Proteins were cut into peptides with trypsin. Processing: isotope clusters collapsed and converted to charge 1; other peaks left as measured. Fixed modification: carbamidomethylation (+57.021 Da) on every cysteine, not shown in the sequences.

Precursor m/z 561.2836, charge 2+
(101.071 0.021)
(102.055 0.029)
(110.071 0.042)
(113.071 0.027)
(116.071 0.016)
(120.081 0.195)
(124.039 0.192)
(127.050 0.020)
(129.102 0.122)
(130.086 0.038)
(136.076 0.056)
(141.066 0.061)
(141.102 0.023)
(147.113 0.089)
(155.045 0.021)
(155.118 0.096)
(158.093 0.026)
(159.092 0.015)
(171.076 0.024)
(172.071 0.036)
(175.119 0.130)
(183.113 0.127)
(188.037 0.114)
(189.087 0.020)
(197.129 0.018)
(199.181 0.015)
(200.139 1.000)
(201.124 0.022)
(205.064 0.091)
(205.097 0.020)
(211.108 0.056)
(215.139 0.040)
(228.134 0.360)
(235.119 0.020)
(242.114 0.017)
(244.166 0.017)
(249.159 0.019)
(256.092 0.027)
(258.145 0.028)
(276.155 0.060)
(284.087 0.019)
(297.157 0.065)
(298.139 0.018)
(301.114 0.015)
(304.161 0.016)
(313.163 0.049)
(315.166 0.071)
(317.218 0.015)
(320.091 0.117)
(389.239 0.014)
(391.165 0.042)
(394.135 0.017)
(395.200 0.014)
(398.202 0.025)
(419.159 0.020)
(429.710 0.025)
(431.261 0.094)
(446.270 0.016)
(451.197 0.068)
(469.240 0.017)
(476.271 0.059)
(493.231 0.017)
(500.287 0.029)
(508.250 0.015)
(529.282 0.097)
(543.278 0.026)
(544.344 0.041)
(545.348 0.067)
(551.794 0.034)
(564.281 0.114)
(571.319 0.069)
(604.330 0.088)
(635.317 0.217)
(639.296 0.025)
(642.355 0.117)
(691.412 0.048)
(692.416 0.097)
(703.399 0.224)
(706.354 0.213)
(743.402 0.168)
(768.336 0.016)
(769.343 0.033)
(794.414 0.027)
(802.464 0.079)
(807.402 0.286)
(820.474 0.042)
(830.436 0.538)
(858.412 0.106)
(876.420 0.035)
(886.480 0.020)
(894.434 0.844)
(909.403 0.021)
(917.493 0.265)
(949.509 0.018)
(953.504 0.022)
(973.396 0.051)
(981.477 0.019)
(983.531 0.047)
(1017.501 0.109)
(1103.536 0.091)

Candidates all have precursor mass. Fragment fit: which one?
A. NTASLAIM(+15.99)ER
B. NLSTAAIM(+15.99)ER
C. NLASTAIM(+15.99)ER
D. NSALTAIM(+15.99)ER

B; NLSTAAIM(+15.99)ER. Matching b and y ions: 5 for A, 10 for B, 7 for C and 5 for D.

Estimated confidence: firm, 99%
Peak labels: a2 200.139, y8 894.434, y8-CH4SO 830.436, b2 228.134, y7 807.402, y5 635.317, y6 706.354, y7-CH4SO 743.402, y1 175.119, int. LS-H2O 183.113, y6-CH4SO 642.355, y4 564.281, prec-CH4SO(2+) 529.282, b3 315.166, y5-CH4SO 571.319, y3 451.197, b3-H2O 297.157, b2-NH3 211.108, y8-H2O 876.420, E immonium 102.055, y1-NH3 158.093, b4-H2O 398.202, int. ST-H2O 171.076, int. LS 201.124, int. ST 189.087, b3-NH3 298.139, b5-H2O 469.240, y2 304.161, y7-H2O(2+) 395.200